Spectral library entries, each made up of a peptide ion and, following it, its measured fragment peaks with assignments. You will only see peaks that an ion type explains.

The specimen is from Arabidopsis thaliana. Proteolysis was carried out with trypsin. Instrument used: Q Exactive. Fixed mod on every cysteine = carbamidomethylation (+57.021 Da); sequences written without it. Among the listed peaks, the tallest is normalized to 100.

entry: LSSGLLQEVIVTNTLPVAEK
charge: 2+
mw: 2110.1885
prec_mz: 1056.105
ions:
  147.113: 8  # y_1
  258.145: 11  # y_2-H2O
  317.181: 6  # a_4
  327.166: 10  # b_4-H2O
  345.177: 15  # b_4
  347.192: 15  # y_3
  397.209: 7  # int. PVAE
  430.269: 17  # a_5
  440.250: 16  # b_5-H2O
  458.261: 24  # b_5
  470.262: 6  # int. LQEV
  543.312: 100  # y_5
  553.338: 7  # b_6-H2O
  571.348: 12  # b_6
  656.401: 14  # y_6
  699.409: 8  # b_7
  757.447: 8  # y_7
  828.449: 15  # b_8
  871.489: 17  # y_8
  909.511: 8  # b_9-H2O
  927.517: 18  # b_9
  972.536: 50  # y_9
  1040.608: 7  # b_10
  1071.605: 53  # y_10
  1184.689: 67  # y_11
  1283.757: 42  # y_12
  1412.802: 39  # y_13
  1523.839: 16  # y_14-NH3
  1540.857: 36  # y_14
  1653.945: 24  # y_15
Certainty: firm, 99%

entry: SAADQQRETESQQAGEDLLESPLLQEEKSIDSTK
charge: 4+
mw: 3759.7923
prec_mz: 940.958
ions:
  335.192: 26  # y_3
  370.171: 10  # b_7-H2O^2
  450.219: 10  # y_4
  650.334: 23  # y_6
  657.295: 20  # b_12-H2O^2
  666.294: 16  # b_12^2
  730.326: 31  # b_13^2
  744.411: 38  # y_13^2
  757.342: 19  # b_14-NH3^2
  765.842: 26  # b_14^2
  787.917: 56  # y_14^2
  843.430: 18  # y_15-H2O^2
  852.438: 48  # y_15^2
  886.406: 25  # b_8
  908.984: 54  # y_16^2
  965.517: 36  # y_17^2
  987.452: 39  # b_9
  1023.042: 47  # y_18^2
  1036.507: 20  # y_9
  1116.073: 100  # y_20^2
  1151.591: 43  # y_21^2
  1152.090: 66  # y_21^2 M+1
  1164.571: 32  # y_10
  1203.530: 42  # b_11
  1207.112: 19  # y_22-NH3^2
  1277.657: 25  # y_11
  1331.593: 51  # b_12
  1418.657: 21  # b_26-H2O^2
  1487.798: 68  # y_13
  1574.831: 49  # y_14
  1703.879: 28  # y_15
Certainty: firm, 99%

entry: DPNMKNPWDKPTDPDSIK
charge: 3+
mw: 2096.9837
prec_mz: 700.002
ions:
  147.113: 22  # y_1
  159.091: 10  # imm W
  185.092: 13  # a_2
  212.103: 17  # int. PN
  213.087: 12  # b_2
  284.139: 9  # int. PW
  327.129: 19  # b_3
  347.228: 23  # y_3
  399.167: 8  # int. PWD
  436.722: 16  # y_8^2
  458.170: 9  # b_4
  500.766: 11  # y_9^2
  527.264: 12  # int. PWDK
  559.308: 100  # y_5
  585.280: 14  # int. PNMKN
  661.659: 31  # y_17^3
  674.335: 8  # y_6
  712.835: 13  # b_12^2
  757.371: 8  # y_7-H2O
  770.354: 10  # b_13^2
  775.379: 9  # y_7
  854.419: 8  # y_8-H2O
  872.434: 91  # y_8
  886.429: 9  # y_15^2
  943.463: 10  # y_16^2
  983.442: 10  # b_8
  1000.537: 14  # y_9
  1098.467: 11  # b_9
  1115.551: 14  # y_10
Certainty: firm, 99%

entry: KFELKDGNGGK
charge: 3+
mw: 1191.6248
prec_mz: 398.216
ions:
  84.081: 100  # imm K-NH3
  86.097: 28  # imm L/I
  102.055: 3  # imm E
  120.081: 13  # imm F
  129.102: 91  # y_1-H2O
  130.086: 11  # y_1-NH3
  147.113: 14  # y_1
  261.155: 3  # y_3
  338.175: 2  # y_7^2
  388.191: 3  # b_3-NH3
  392.539: 15  # precursor-NH3^3
  394.717: 6  # y_8^2
  432.219: 8  # y_5
  450.233: 7  # y_9-H2O^2
  532.772: 11  # y_10^2
  547.247: 16  # y_6
  675.336: 6  # y_7
  788.424: 3  # y_8
Certainty: firm, 99%

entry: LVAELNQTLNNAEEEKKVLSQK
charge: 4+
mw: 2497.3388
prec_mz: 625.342
ions:
  173.091: 18  # y_3-NH3^2
  185.164: 100  # a_2
  201.086: 39  # int. AE
  213.159: 45  # b_2
  228.133: 10  # int. LN
  314.169: 10  # int. AEL
  362.202: 17  # y_3
  413.239: 18  # b_4
  475.284: 13  # y_4
  644.859: 17  # y_11^2
  701.880: 19  # y_12^2
  750.390: 22  # y_13-NH3^2
  758.899: 69  # y_13^2
  806.933: 12  # y_14-NH3^2
  815.443: 51  # y_14^2
  857.454: 10  # y_15-NH3^2
  865.966: 48  # y_15^2
  921.477: 15  # y_16-NH3^2
  929.996: 13  # y_16^2
  978.506: 12  # y_17-NH3^2
  987.015: 12  # y_17^2
  987.521: 18  # y_17^2 M+1
Certainty: firm, 99%